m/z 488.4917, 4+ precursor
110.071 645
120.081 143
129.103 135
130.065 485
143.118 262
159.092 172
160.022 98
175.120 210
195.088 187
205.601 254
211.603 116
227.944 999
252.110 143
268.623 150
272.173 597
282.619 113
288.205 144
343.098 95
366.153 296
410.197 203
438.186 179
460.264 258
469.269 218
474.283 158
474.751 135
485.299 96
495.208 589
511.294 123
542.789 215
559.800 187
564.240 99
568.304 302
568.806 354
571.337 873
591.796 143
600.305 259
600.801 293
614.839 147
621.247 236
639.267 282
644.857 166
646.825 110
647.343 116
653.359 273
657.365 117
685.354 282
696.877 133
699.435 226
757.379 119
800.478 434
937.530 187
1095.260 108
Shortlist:
1. HGGWGSGLDM[+15.9949]HTKPWIR [confident]
PTMs: oxidation on M10; Formula: C87H127N27O23S; Calculated mass: 1949.9319 Da; Mass error: +3.0 ppm; Cleavages seen: 15 of 16; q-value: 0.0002; Species: Heterocephalus glaber
Matched peaks: immonium H 110.07; immonium W 159.09; y_1 175.12; b_2 195.09; b_3 252.11; b_6-H2O²⁺ 282.62; y_2 288.21; a_4 410.20; b_4 438.19; y_7-H2O²⁺ 460.26; y_7²⁺ 469.27; y_3 474.28; b_5 495.21; y_8²⁺ 542.79; b_6-H2O 564.24; y_9-CH4SO²⁺ 568.30; y_9-CH4SO²⁺ isotope 568.81; y_4 571.34; y_9-NH3²⁺ 591.80; y_9²⁺ 600.31; y_9²⁺ isotope 600.80; b_7-H2O 621.25; b_7 639.27; y_11-CH4SO²⁺ 653.36; y_11²⁺ 685.35; y_5 699.44; y_13²⁺ 757.38; y_6 800.48; y_7 937.53

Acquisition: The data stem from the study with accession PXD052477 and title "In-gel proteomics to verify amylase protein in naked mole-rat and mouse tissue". The study covers Mus musculus and Heterocephalus glaber. Protease for the digest: trypsin. Precursors were fragmented using HCD; instrument: Orbitrap Exploris 480.